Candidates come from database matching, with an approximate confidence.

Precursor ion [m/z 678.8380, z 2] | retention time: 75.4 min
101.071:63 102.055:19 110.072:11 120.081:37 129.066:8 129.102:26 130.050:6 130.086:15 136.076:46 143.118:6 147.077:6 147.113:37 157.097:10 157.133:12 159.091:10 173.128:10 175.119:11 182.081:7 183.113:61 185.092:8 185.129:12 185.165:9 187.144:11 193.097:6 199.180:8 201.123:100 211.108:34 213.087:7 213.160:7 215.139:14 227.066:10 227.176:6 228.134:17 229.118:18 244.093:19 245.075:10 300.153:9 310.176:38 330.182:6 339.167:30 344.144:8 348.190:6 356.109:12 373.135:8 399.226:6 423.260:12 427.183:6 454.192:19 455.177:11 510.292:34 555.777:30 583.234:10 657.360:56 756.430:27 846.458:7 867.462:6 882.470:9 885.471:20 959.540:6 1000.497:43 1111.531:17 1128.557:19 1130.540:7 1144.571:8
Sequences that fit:
#1 EVQDEVFSLYK - very high, 99%
Mass error: +0.4 ppm; Matched intensity: 73%; Bonds covered: 9 of 10; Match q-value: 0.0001; Source protein: RNA recognition motif family protein (GL50803_007204, A8BBV4); Species: Giardia intestinalis; Neutral mass: 1355.661 Da; Order taken from the database: E1-V2
Matched peaks: immonium Q at 101.071; a1 at 102.055; immonium F at 120.081; y1-H2O at 129.102; y1-NH3 at 130.086; immonium Y at 136.076; y1 at 147.113; a2 at 201.123; b2-H2O at 211.108; internal-DE-H2O at 227.066; internal-VQ at 228.134; b2 at 229.118; internal-QD at 244.093; internal-DE at 245.075; y2 at 310.176; internal-FSL-H2O at 330.182; b3-H2O at 339.167; internal-DEV at 344.144; internal-FSL at 348.190; internal-QDE at 373.135; y3 at 423.260; b4-H2O at 454.192; b4-NH3 at 455.177; y4 at 510.292; y9-H2O²⁺ at 555.777; b5-H2O at 583.234; y5 at 657.360; y6 at 756.430; y7-H2O at 867.462; y7 at 885.471; y8 at 1000.497; y9-NH3 at 1111.531; y9 at 1128.557

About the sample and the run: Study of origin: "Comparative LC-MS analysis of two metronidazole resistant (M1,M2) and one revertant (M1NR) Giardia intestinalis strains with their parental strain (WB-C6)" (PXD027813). Organism: Giardia lamblia ATCC 50803. Experimental condition: material: trophozoite cells; medium: TYI-S-33; strain: WB-C6; genotype: parental, metronidazole sensitive. Digest: trypsin. Run on Q Exactive Plus, fragmented with HCD.